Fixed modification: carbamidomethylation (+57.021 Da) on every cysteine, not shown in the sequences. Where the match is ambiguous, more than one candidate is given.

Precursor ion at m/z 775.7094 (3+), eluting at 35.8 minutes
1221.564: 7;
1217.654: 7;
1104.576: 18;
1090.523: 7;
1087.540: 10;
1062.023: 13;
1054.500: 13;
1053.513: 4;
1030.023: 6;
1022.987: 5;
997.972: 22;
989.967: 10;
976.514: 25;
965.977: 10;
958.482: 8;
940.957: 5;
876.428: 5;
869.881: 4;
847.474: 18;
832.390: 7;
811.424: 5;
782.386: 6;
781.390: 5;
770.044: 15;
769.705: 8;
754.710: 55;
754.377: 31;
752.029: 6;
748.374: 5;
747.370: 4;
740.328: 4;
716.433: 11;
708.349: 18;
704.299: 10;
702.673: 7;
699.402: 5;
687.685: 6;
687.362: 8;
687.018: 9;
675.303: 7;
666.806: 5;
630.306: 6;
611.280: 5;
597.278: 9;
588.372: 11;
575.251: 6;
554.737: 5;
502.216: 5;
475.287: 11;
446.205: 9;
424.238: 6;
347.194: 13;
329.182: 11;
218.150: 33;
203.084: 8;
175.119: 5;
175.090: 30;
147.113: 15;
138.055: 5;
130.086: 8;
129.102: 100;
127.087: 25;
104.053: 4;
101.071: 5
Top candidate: AMKDEEKM(ox)EIQEMQLKEAK
ID confidence: weak
Close rivals: AMKDEEKM(ox)ELQEMQLKEAK [weak]
Fragment matches for the leading candidate:
* 101.07 = imm. Q
* 104.05 = imm. M
* 129.10 = y1-H2O
* 130.09 = y1-NH3
* 147.11 = y1
* 175.09 = a2
* 203.08 = b2
* 218.15 = y2
* 329.18 = y3-H2O
* 347.19 = y3
* 424.24 = y7++
* 446.21 = b4
* 475.29 = y4
* 502.22 = int. KDEE
* 554.74 = b9++
* 575.25 = b5
* 588.37 = y5
* 611.28 = b10++
* 666.81 = b11-NH3++
* 675.30 = b11++
* 699.40 = y6-NH3
* 704.30 = b6
* 708.35 = y17+++
* 716.43 = y6
* 747.37 = y12++
* 752.03 = y18+++
* 754.38 = p-CH4SO+++
* 754.71 = p-CH4SO+++ iso1
* 769.71 = p-H2O+++
* 770.04 = p-NH3+++
* 811.42 = y13++
* 832.39 = b7
* 847.47 = y7
* 965.98 = y16-CH4SO++
* 976.51 = y8
* 989.97 = b16++
* 997.97 = y16++
* 1030.02 = y17-CH4SO++
* 1053.51 = y17-NH3++
* 1054.50 = b17++
* 1062.02 = y17++
* 1087.54 = y9-NH3
* 1104.58 = y9
* 1217.65 = y10
* 1221.56 = b10

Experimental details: The sample analysed here came from Homo sapiens. Recorded for this sample: run type: fraction series; material: ureter tissue; clinical group: healthy; extract: whole tissue protein extract, OFFGel isoelectric focusing prefractionation, tryptic digest; method: Q Exactive, 120 min reversed-phase gradient, DDA; fraction: OFFGel fraction 2. The proteins underwent trypsin digestion. Fragmentation | HCD.